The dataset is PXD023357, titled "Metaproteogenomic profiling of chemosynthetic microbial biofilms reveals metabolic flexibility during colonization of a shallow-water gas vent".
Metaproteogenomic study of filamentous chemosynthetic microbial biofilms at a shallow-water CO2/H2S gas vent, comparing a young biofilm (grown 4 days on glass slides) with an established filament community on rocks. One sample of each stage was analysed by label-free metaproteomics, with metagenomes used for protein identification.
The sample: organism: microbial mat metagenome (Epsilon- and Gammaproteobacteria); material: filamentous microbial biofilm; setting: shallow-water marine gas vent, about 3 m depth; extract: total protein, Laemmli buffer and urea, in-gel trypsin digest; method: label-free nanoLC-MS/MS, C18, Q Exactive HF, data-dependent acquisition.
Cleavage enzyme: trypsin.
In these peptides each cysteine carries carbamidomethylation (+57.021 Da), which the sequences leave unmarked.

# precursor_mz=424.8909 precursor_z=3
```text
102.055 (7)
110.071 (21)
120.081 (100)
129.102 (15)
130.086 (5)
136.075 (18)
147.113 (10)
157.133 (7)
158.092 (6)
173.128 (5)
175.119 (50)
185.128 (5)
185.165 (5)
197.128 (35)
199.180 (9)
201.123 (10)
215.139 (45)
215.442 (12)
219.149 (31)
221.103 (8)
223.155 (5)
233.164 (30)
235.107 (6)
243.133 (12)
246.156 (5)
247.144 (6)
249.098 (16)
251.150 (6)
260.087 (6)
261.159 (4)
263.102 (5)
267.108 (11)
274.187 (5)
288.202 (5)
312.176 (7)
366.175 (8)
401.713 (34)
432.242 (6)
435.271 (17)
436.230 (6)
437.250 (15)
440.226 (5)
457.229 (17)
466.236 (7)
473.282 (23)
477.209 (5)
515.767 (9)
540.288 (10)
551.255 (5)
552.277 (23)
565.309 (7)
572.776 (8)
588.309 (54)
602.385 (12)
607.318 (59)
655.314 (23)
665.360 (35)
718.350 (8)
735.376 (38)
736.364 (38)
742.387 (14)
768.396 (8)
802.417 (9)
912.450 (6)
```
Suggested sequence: ELVEHLDYVR
Match confidence: leaning
Not ruled out: EIVEHLDYVR, doubtful
Mass alone cannot separate the I and L versions.
Measured neutral mass: 1271.651 Da
Assigned peaks for the first candidate: 102.055 (a1) | 110.071 (H immonium) | 136.075 (Y immonium) | 158.092 (y1-NH3) | 175.119 (y1) | 215.139 (a2) | 243.133 (b2) | 274.187 (y2) | 366.175 (internal VEH) | 401.713 (y6++) | 437.250 (y3) | 457.229 (y7-H2O++) | 466.236 (y7++) | 515.767 (y8++) | 552.277 (y4) | 665.360 (y5) | 802.417 (y6)